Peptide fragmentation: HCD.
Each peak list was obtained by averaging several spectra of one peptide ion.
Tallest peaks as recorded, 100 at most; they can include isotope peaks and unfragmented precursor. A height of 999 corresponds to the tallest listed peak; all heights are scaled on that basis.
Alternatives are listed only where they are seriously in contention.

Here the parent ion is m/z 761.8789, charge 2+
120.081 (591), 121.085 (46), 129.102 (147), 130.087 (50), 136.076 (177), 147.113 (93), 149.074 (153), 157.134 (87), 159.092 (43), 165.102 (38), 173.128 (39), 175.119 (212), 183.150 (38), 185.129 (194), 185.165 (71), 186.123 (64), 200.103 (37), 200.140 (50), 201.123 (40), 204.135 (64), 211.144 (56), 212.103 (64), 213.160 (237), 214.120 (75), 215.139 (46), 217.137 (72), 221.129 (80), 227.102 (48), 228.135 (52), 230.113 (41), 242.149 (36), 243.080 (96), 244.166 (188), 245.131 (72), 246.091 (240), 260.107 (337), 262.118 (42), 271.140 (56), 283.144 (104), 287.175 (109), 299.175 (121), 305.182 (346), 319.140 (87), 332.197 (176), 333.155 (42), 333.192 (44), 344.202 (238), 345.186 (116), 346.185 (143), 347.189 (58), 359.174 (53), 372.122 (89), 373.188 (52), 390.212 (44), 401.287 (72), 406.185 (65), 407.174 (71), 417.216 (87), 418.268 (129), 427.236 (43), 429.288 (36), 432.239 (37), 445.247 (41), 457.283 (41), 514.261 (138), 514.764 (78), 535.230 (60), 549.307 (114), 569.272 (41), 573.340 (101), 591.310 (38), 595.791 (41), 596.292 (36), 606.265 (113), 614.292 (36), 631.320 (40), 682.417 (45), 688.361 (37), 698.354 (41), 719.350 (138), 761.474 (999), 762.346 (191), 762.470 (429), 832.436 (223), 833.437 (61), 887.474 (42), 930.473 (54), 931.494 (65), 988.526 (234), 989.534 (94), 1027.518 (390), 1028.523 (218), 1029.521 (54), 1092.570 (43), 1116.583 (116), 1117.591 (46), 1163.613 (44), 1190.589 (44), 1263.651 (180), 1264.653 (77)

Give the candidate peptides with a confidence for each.
MQFQGVIIAEAC[Carbamidomethyl]R
ID confidence: secure, 99%

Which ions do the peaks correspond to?
m/z 175.119: y1
m/z 406.185: y3
m/z 606.265: y5
m/z 719.350: y6
m/z 832.436: y7
m/z 931.494: y8
m/z 1116.583: y10
m/z 1263.651: y11
m/z 260.107: b2
m/z 407.174: b3
m/z 535.230: b4
m/z 988.526: b9
m/z 243.080: b2-NH3
m/z 333.155: int(FQG)
m/z 120.081: imm(F)
m/z 121.085: imm(F) M+1
m/z 833.437: y7 M+1
m/z 989.534: b9 M+1
m/z 1117.591: y10 M+1
m/z 1264.653: y11 M+1

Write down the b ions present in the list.
b2, b3, b4 and b9.

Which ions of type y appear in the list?
y1, y3, y5, y6, y7, y8, y10 and y11.

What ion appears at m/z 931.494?
m/z: 931.494 | Ion: y8 | Description: the last 8 residues (VIIAEACR), charge 1+